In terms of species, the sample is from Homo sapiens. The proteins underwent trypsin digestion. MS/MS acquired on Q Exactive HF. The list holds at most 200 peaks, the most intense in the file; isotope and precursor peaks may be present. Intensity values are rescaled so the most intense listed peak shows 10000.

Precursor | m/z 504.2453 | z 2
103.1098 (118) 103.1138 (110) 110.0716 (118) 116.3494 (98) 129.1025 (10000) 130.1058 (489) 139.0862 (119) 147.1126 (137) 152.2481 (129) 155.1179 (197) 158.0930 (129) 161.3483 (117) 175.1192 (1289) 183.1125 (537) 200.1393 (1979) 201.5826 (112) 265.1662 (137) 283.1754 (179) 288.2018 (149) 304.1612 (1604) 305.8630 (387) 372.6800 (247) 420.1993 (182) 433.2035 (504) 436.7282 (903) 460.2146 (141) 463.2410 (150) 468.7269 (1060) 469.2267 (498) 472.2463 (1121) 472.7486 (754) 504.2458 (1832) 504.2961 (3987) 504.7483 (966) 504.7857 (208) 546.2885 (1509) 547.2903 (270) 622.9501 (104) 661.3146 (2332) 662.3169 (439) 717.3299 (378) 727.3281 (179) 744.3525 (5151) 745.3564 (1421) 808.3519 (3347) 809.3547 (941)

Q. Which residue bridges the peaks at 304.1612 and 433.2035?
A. Observed difference: 129.0423. Matching residue: glutamate (E). Residue mass: 129.0426.

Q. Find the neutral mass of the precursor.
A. Multiplying (m/z − 1.00728) by 2 gives a neutral mass of 1006.476 Da.

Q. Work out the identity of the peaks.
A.
mz,ion
175.1192,y1 +R
304.1612,y2 +E
433.2035,y3 +E
546.2885,y4 +L
661.3146,y5 +D
808.3519,y6 +M[+15.9949]
468.7269,y7²⁺ +K
200.1393,b2 +AK
158.0930,y1-NH3
744.3525,y6-CH4SO
436.7282,y7-CH4SO²⁺
460.2146,y7-NH3²⁺
183.1125,b2-NH3
283.1754,b3-CH4SO
472.2463,p-CH4SO²⁺
504.2458,p²⁺
469.2267,y7²⁺+i
472.7486,p-CH4SO²⁺+i
504.7483,p²⁺+i
547.2903,y4+i
662.3169,y5+i
745.3564,y6-CH4SO+i
809.3547,y6+i

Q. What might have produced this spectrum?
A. AKM[+15.9949]DLEER [99%]